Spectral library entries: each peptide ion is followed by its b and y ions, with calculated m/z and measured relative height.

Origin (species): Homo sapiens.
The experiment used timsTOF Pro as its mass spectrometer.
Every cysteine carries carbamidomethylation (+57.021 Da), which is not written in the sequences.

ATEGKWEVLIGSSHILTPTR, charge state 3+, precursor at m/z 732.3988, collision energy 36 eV
359.156 = 31 b4
373.219 = 49 y3
419.251 = 60 y7^2+
451.224 = 20 b8^2+
462.767 = 35 y8^2+
474.267 = 68 y4
487.251 = 49 b5
506.283 = 36 y9^2+
507.766 = 56 b9^2+
534.793 = 41 y10^2+
564.308 = 23 b10^2+
587.351 = 100 y5
591.336 = 12 y11^2+
647.878 = 35 y12^2+
673.330 = 36 b6
697.412 = 39 y13^2+
700.435 = 62 y6
748.381 = 28 b14^2+
761.933 = 64 y14^2+
802.373 = 14 b7
804.923 = 25 b15^2+
837.494 = 35 y7
854.973 = 49 y15^2+
861.465 = 31 b16^2+
901.441 = 19 b8
919.020 = 15 y16^2+
924.526 = 46 y8
947.531 = 31 y17^2+
1011.558 = 14 y9
1012.052 = 41 y18^2+
1014.525 = 32 b9
1062.576 = 53 y19^2+
1068.580 = 20 y10
1127.609 = 36 b10
1181.664 = 6 y11
1294.748 = 11 y12

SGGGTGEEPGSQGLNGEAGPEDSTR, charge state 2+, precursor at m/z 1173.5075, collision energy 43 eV
259.104 = 69 b4
363.199 = 34 y3
478.226 = 49 y4
546.215 = 96 b7
607.268 = 54 y5
675.258 = 100 b8
704.321 = 91 y6
761.342 = 29 y7
829.332 = 76 b10
832.380 = 16 y8
961.422 = 16 y9
1018.444 = 33 y10
1044.423 = 30 b12
1101.444 = 31 b13
1132.487 = 30 y11
1302.592 = 16 y13
1328.571 = 16 b15

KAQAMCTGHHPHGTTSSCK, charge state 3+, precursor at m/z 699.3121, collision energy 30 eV
307.143 = 44 y2
328.198 = 33 b3
481.208 = 67 y4
487.722 = 91 y9^2+
556.251 = 63 y10^2+
561.750 = 63 b10^2+
690.306 = 27 b6
703.815 = 52 y13^2+
740.324 = 27 y7
757.841 = 16 b14^2+
884.869 = 100 y16^2+
948.899 = 70 y17^2+
974.436 = 59 y9
985.434 = 27 b9
1122.493 = 28 b10